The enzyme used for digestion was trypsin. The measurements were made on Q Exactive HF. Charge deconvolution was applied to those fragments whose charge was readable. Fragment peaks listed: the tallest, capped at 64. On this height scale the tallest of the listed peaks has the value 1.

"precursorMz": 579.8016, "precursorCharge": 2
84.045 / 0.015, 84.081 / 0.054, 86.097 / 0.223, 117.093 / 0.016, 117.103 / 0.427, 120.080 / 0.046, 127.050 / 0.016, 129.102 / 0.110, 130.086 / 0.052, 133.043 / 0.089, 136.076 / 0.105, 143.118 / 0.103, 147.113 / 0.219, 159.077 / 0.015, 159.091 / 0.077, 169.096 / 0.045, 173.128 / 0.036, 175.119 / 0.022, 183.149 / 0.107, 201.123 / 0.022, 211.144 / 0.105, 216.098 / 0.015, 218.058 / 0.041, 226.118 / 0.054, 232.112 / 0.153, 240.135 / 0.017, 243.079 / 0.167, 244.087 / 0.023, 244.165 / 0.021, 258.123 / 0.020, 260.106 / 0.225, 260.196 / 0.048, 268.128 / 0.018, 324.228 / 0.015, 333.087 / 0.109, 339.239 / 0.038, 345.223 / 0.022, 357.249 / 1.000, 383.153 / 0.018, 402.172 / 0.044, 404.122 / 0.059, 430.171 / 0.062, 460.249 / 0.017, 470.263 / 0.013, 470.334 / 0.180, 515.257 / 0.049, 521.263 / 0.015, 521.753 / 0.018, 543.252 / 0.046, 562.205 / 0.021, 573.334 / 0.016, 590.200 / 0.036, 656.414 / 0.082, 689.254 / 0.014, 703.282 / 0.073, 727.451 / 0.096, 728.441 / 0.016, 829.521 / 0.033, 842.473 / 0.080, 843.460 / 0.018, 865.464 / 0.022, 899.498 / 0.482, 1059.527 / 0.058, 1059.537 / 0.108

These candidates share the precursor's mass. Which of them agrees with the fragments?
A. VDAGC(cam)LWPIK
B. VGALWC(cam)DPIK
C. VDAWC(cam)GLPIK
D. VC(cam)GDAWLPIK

Select D (VC(cam)GDAWLPIK).

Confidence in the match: secure, 99%
Labelled peaks: y1 147.113; y2 260.196; y3 357.249; y4 470.334; y5 656.414; y6 727.451; y7 842.473; y8 899.498; y9 1059.527; b2 260.106; y1-H2O 129.102; y1-NH3 130.086; y3-H2O 339.239; y9-H2O^2 521.263; y9-NH3^2 521.753; a2 232.112; int LP-CO 183.149; int LP 211.144; int C(cam)G 218.058; int AW 258.123; int LPI 324.228; int C(cam)GD 333.087; int C(cam)GDA 404.122; int GDAW 430.171; imm. K-NH3 84.081; imm. L/I 86.097; imm. C(cam) 133.043; imm. W 159.091